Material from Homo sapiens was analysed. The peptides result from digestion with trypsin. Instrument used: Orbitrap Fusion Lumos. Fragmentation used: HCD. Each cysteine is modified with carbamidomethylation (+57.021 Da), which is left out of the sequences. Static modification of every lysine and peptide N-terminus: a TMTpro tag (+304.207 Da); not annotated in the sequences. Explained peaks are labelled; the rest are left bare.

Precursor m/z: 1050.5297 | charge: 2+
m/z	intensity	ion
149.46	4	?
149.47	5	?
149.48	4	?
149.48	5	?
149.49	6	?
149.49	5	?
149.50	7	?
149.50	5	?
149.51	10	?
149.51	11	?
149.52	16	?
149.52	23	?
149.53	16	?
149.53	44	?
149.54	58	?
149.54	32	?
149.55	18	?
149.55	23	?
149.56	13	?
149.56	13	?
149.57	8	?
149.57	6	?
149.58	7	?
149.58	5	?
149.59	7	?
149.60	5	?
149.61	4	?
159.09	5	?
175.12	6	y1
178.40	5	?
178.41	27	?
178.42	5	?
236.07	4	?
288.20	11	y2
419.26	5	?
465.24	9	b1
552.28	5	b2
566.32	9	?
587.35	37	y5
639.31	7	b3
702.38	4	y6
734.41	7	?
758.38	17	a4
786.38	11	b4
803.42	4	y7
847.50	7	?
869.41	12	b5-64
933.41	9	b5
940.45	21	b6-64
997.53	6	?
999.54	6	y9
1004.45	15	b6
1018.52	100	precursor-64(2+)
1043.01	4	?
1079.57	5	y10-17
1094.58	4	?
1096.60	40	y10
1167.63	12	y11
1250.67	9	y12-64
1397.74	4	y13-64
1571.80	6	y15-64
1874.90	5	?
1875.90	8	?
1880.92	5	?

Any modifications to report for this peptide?
Reportable modification: yes; oxidation on M5.

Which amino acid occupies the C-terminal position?
R, arginine.

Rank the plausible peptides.
CSSFM[Oxidation]APPVTDLGELR
Conf.: 0.99